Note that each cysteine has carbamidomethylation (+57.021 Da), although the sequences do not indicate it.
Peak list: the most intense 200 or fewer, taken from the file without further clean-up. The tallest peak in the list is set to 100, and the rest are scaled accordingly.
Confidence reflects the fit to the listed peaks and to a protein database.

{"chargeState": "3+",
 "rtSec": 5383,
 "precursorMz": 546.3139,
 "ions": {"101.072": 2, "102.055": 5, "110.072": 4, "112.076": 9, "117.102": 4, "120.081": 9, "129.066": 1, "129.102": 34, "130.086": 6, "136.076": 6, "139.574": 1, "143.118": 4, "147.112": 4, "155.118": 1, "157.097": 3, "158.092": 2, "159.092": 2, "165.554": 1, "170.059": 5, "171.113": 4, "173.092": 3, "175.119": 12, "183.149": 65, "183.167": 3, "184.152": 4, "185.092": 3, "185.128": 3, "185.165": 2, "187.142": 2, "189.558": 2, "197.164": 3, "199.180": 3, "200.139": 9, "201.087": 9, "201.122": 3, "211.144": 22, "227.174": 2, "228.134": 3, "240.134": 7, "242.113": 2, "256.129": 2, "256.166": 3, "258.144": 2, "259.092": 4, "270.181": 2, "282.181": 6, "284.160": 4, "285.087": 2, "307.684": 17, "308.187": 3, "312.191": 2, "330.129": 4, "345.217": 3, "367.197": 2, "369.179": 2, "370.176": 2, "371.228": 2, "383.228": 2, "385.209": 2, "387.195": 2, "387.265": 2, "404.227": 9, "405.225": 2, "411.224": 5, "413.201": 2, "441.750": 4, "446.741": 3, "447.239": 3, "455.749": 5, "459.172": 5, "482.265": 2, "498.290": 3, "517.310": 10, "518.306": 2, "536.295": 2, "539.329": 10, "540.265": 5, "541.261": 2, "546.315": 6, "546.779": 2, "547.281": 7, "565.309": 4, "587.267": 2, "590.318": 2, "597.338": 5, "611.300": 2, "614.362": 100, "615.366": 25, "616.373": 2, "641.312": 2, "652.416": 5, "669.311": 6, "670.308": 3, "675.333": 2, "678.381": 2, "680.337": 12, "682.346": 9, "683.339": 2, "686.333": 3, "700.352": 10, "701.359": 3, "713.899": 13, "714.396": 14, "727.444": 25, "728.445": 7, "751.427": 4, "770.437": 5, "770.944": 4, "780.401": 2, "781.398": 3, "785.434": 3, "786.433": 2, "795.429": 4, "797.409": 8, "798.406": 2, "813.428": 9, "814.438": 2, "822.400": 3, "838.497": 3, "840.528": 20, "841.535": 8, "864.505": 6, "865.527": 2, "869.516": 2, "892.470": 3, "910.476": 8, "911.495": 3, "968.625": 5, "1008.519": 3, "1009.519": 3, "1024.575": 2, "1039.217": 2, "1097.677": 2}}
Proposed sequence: PIAEEEKLLPLTQR (99%)
Monoisotopic mass: 1635.9196 Da
Precursor error: +0.2 ppm
Share of listed intensity explained: 62%
Cleavages seen: 12 of 13
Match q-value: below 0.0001
Protein match: Mitochondrial uncoupling protein 4 (Slc25a27, Q9D6D0)
Protein positions: 2-15
Measured neutral mass: 1635.920 Da
Residues the ladder does not order: T12-Q13
Explained peaks: 614.36 is y5, 183.15 is a2, 615.37 is y5 isotope, 727.44 is y6, 211.14 is b2, 840.53 is y7, 307.68 is y5²⁺, 714.40 is y12²⁺ isotope, 713.90 is y12²⁺, 175.12 is y1, 517.31 is y4, 404.23 is y3, 201.09 is internal AE, 841.54 is y7 isotope, 797.41 is b7, 910.48 is b8, 240.13 is internal EK-H2O, 728.45 is y6 isotope, 669.31 is b6, 282.18 is b3, 546.32 is precursor³⁺, 540.27 is b5, 597.34 is y5-NH3, 459.17 is internal AEEE, 455.75 is b8²⁺, 770.44 is y13²⁺, 968.63 is y8, 411.22 is b4, 102.06 is imm. E, 770.94 is y13²⁺ isotope, 184.15 is a2 isotope, 330.13 is internal AEE, 259.09 is internal EE, 173.09 is internal AE-CO, 308.19 is y5²⁺ isotope, 446.74 is b8-H2O²⁺, 199.18 is internal LL-CO, 447.24 is b8-H2O²⁺ isotope, 892.47 is b8-H2O, 185.13 is internal IA, 670.31 is b6 isotope, 678.38 is y11²⁺, 616.37 is y5 2nd isotope, 387.20 is y3-NH3, 371.23 is internal EKL, 258.14 is internal EK, 312.19 is internal PLT, 101.07 is imm. Q, 1097.68 is y9, 158.09 is y1-NH3, 641.31 is a6, 383.23 is a4, 798.41 is b7 isotope, 227.17 is internal LL
Looks chimeric with: SPAWIPVPAR [z=2] - 185.09 is b2, 256.13 is b3, 539.33 is y5, 652.42 is y6, 838.50 is y7

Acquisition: This sample is of Mus musculus origin. Experimental condition: genotype: wild type; material: forebrain; extract: integral membrane fraction (carbonate-extracted); time: adult. The digesting enzyme was trypsin.